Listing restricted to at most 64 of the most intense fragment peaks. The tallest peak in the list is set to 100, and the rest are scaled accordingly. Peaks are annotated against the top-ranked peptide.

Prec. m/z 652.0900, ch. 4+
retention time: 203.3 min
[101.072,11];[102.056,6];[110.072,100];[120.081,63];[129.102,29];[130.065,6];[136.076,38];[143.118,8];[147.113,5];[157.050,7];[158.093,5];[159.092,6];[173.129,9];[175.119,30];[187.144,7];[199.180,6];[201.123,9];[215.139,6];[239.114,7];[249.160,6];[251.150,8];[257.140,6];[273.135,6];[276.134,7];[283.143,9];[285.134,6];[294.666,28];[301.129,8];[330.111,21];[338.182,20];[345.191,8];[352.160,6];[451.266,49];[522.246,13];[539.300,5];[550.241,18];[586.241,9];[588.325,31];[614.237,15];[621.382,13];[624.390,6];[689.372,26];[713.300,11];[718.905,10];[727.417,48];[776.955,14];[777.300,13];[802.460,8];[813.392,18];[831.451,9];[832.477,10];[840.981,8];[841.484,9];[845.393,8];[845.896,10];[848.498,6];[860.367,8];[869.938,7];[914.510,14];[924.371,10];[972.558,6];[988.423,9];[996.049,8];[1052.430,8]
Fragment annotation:
- 175.119: y1
- 338.182: y2
- 451.266: y3
- 588.325: y4
- 294.666: y4²⁺
- 689.372: y5
- 345.191: y5²⁺
- 802.460: y6
- 972.558: y8
- 621.382: y10²⁺
- 727.417: y12²⁺
- 776.955: y13²⁺
- 840.981: y14²⁺
- 914.510: y15²⁺
- 996.049: y16²⁺
- 158.093: y1-NH3
- 718.905: y12-NH3²⁺
- 101.072: a1
- 187.144: int(LT-CO)
- 215.139: int(LT)
- 239.114: int(TH)
- 251.150: int(HL)
- 257.140: int(FH-CO)
- 273.135: int(HY-CO)
- 276.134: int(FQ)
- 285.134: int(FH)
- 301.129: int(HY)
- 110.072: imm H
- 120.081: imm F
- 136.076: imm Y
- 841.484: y14²⁺ iso1
Candidate: QAMFHYFQVPDRLGILTHLYR
Confidence in the match: high, 90%
Molecular formula: C122H181N33O29S
Precursor error: -4.4 ppm
Matched intensity: 65%
Protein match: N-acetyl-D-glucosamine kinase (NAGK, Q9UJ70)
Location: 186-206
Organism: Homo sapiens
Neutral mass: 2604.331 Da
Order taken from the database: Q1-H5, P10-D11, R12-L13, G14-I15

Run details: Species: Homo sapiens. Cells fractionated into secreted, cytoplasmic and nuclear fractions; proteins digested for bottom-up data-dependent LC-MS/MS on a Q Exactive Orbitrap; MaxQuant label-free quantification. Conditions of this sample: material: primary fibroblasts; treatment: untreated control; extract: cytoplasmic fraction; method: LC-MS/MS data-dependent, Q Exactive, label-free. The proteins had been digested by trypsin. Spectra were acquired by HCD fragmentation.